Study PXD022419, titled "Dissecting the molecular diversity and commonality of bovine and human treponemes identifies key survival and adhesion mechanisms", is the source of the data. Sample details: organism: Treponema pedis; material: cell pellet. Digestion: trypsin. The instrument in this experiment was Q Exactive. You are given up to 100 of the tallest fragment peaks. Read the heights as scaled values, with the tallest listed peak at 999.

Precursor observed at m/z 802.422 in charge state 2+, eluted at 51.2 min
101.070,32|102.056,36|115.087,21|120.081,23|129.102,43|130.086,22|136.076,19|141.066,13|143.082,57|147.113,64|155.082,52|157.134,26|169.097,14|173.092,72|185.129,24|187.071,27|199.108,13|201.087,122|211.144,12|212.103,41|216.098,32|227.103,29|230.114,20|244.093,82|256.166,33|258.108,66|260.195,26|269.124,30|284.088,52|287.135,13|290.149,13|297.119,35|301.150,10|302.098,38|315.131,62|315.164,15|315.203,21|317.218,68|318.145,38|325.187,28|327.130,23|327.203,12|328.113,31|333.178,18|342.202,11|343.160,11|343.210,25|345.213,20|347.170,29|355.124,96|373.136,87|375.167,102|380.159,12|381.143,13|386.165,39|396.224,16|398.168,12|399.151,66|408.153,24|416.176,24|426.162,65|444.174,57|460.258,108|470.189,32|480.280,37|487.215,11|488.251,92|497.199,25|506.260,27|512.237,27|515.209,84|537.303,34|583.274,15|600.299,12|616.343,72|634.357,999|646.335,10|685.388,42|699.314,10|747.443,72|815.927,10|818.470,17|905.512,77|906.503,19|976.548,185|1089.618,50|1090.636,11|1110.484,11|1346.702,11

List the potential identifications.
* AEGDAAIASAIPGYGLK (secure, 99%)

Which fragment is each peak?
102.056 is imm(E), 115.087 is internal-AA-CO, 129.102 is y1-H2O, 130.086 is y1-NH3, 136.076 is imm(Y), 143.082 is internal-AA, 147.113 is y1, 155.082 is internal-PG, 157.134 is internal-AI-CO, 173.092 is a2, 185.129 is internal-AI, 187.071 is internal-EG, 201.087 is b2, 211.144 is internal-IP, 230.114 is a3, 244.093 is internal-GDA, 256.166 is internal-AAI, 258.108 is b3, 260.195 is y2, 284.088 is internal-EGD-H2O, 302.098 is internal-EGD, 315.131 is internal-GDAA, 317.218 is y3, 318.145 is internal-PGY, 327.203 is internal-AAIA, 355.124 is b4-H2O, 373.136 is b4, 375.167 is internal-PGYG, 416.176 is a5, 426.162 is b5-H2O, 444.174 is b5, 480.280 is y4, 487.215 is a6, 488.251 is internal-PGYGL, 497.199 is b6-H2O, 515.209 is b6, 537.303 is y5, 634.357 is y6, 747.443 is y7, 818.470 is y8, 905.512 is y9, 976.548 is y10, 1089.618 is y11

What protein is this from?
Antigen p83/100 (TPE_2735, S5ZR96, Treponema pedis), residues 396 to 412.

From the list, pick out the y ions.
y1, y2, y3, y4, y5, y6, y7, y8, y9, y10 and y11.